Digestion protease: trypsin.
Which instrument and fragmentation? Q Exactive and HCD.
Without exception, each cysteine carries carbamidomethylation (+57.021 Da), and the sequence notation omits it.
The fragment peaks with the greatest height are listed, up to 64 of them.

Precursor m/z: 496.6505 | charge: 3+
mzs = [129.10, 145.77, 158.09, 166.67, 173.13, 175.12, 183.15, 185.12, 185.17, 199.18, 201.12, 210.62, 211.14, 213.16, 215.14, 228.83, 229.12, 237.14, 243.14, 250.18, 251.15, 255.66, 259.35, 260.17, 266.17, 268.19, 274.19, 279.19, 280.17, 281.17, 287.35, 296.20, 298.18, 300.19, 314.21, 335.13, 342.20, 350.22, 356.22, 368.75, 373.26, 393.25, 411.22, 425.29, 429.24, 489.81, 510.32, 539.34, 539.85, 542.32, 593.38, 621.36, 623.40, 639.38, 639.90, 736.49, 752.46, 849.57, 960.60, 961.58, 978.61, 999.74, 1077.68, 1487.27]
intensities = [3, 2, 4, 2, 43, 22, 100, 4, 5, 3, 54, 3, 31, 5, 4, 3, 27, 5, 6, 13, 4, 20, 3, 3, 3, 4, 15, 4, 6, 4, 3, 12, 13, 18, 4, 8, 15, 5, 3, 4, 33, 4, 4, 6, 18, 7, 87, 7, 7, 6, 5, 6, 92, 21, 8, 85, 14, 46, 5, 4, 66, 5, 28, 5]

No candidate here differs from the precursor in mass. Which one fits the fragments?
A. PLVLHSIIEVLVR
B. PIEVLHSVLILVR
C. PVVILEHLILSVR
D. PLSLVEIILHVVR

D, that is, PLSLVEIILHVVR. Matches among the b and y ions: 3 for A, 3 for B, 3 for C and 16 for D.

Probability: 99%
Explained peaks: 158.09 is y1-NH3 | 173.13 is int. LS-CO | 175.12 is y1 | 183.15 is a2 | 185.17 is int. LV-CO | 201.12 is int. LS | 211.14 is b2 | 213.16 is int. LV | 215.14 is int. EI-CO | 229.12 is int. VE | 237.14 is int. HV | 243.14 is int. EI | 251.15 is int. LH | 255.66 is y4++ | 274.19 is y2 | 280.17 is b3-H2O | 296.20 is int. LSL-H2O | 298.18 is b3 | 300.19 is int. SLV | 314.21 is int. LSL | 342.20 is int. LVE | 350.22 is int. LHV | 356.22 is int. EII | 368.75 is y6++ | 373.26 is y3 | 393.25 is b4-H2O | 425.29 is y7++ | 429.24 is int. SLVE | 489.81 is y8++ | 510.32 is y4 | 539.34 is y9++ | 621.36 is b6-H2O | 623.40 is y5 | 736.49 is y6 | 752.46 is b7 | 849.57 is y7 | 961.58 is y8-NH3 | 1077.68 is y9